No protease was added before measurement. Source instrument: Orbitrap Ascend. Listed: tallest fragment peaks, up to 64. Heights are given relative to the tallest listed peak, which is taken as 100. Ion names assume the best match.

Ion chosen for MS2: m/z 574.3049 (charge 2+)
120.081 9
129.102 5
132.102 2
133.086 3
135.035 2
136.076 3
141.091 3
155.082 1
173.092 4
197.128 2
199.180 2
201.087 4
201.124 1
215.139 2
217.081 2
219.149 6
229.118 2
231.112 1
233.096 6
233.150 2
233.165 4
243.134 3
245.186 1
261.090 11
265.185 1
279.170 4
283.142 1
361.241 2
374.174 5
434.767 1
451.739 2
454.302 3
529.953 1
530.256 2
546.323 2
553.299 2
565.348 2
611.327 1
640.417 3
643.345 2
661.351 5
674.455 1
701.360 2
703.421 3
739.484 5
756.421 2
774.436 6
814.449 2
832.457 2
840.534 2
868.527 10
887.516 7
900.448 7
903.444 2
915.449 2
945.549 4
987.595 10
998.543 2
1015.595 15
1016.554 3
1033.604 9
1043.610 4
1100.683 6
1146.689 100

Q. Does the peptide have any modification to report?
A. No.

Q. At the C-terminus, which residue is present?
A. Leucine or isoleucine, L/I.

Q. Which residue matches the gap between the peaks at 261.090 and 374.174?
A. The gap comes to 113.084. The residue that fits is leucine or isoleucine (L/I), residue mass 113.084.

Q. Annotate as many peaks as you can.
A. {"y1": 132.102, "y2": 233.150, "y5": 546.323, "y6": 661.351, "y7": 774.436, "y8": 887.516, "y9": 1016.554, "b2": 261.090, "b3": 374.174, "b8": 915.449, "y2-H2O": 215.139, "y6-H2O": 643.345, "y7-H2O": 756.421, "y9-H2O": 998.543, "a2": 233.096}

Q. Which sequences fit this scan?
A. MELLDGKQTL
Confidence in the match: 99%

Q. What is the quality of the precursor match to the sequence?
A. theoretical_mz=574.3050; error=-0.2 ppm.

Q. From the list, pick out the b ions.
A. b2, b3 and b8.

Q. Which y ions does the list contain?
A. y1, y2, y5, y6, y7, y8 and y9.

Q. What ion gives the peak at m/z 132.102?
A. At m/z 132.102: y1, corresponding to the last residue (L), charge 1+.